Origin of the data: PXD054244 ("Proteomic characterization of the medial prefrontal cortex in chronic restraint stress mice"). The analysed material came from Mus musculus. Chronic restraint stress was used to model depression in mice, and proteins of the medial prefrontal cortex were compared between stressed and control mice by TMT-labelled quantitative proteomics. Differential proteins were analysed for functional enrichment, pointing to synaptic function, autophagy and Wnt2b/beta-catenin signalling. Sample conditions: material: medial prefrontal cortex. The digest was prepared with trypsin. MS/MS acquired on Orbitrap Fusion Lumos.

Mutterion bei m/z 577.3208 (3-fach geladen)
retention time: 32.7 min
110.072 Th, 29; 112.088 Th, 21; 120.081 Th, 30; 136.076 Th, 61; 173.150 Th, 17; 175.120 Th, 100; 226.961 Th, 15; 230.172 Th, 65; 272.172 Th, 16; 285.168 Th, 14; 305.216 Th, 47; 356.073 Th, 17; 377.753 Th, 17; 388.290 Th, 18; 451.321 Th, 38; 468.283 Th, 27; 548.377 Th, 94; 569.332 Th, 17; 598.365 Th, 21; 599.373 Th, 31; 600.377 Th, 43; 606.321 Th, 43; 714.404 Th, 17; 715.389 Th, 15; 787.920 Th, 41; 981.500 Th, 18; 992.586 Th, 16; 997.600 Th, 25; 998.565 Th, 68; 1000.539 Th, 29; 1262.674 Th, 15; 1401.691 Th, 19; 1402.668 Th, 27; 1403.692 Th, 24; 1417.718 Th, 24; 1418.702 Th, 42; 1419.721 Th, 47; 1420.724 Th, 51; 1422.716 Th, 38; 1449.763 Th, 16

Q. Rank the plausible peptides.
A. [TMTpro]-YTYEDFK[TMTpro]R
Match confidence: fairly confident, 95%

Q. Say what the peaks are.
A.
112.088: imm(R-NH3)
120.081: imm(F)
136.076: imm(Y)
175.120: y1
305.216: cleaved tag
377.753: y3²⁺
468.283: b1
569.332: b2
998.565: y5
1262.674: y7

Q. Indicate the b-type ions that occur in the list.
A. b1 and b2.

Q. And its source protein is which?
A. Receptor-type tyrosine-protein phosphatase eta (Ptprj, Q64455), residues 770 to 777.

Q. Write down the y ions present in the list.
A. y1, y3, y5 and y7.